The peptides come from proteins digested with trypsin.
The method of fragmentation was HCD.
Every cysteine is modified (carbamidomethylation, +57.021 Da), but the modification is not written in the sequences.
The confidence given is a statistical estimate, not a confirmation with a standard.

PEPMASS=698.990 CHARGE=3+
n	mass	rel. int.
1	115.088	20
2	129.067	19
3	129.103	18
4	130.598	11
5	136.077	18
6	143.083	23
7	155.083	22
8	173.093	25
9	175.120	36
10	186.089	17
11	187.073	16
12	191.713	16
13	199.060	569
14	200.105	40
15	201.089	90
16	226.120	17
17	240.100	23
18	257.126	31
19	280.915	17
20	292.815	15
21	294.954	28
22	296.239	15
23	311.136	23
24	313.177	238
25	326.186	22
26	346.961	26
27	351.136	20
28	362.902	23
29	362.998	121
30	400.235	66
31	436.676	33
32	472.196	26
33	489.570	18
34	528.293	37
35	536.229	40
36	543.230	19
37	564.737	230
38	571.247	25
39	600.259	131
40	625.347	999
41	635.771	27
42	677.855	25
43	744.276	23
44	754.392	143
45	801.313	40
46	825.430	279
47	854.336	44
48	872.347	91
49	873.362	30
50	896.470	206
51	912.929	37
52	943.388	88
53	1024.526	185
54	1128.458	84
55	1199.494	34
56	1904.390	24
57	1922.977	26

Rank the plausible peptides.
AEEGGGGGEGAAQGAAAEPGAGPAR - 0.99

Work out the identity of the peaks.
y1 at 175.12, y4 at 400.24, y6 at 528.29, y7 at 625.35, y7^2 at 313.18, y8 at 754.39, y9 at 825.43, y10 at 896.47, y12 at 1024.53, b2 at 201.09, b10 at 801.31, b11 at 872.35, b12 at 943.39, b14 at 1128.46, b15 at 1199.49, y3-NH3 at 326.19, b11-H2O at 854.34, a2 at 173.09, internal AA-CO at 115.09, internal GA at 129.07, internal AA at 143.08, internal PG at 155.08, internal QG at 186.09, internal EG at 187.07, internal AQ at 200.11, internal PGA at 226.12, internal AQG at 257.13